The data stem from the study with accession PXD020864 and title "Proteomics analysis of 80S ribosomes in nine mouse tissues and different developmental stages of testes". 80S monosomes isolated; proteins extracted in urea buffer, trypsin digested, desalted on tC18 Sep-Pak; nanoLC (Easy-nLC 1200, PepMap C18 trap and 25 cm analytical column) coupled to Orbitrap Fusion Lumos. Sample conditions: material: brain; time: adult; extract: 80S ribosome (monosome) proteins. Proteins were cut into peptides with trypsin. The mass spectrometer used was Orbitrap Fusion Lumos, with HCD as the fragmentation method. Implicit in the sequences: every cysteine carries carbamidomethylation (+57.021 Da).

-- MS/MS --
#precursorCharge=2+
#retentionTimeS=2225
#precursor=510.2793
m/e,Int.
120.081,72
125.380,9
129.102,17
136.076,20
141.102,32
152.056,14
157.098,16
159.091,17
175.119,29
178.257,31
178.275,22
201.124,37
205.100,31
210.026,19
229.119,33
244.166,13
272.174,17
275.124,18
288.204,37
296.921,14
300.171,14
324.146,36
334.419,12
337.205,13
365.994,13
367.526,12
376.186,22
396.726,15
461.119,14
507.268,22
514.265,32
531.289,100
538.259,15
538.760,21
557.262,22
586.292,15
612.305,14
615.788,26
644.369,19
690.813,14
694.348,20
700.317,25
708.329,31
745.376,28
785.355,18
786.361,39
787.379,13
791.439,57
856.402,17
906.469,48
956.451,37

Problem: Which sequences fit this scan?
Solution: LDFIQQQK, 0.99

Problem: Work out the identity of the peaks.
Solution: y4 = 531.289 | y5 = 644.369 | y6 = 791.439 | y7 = 906.469 | b2 = 229.119 | b3 = 376.186 | b6 = 745.376 | y1-H2O = 129.102 | y4-NH3 = 514.265 | a2 = 201.124 | Imm-F = 120.081

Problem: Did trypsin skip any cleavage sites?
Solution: None were missed.

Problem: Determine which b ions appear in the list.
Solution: b2, b3 and b6.

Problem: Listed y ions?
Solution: y4, y5, y6 and y7.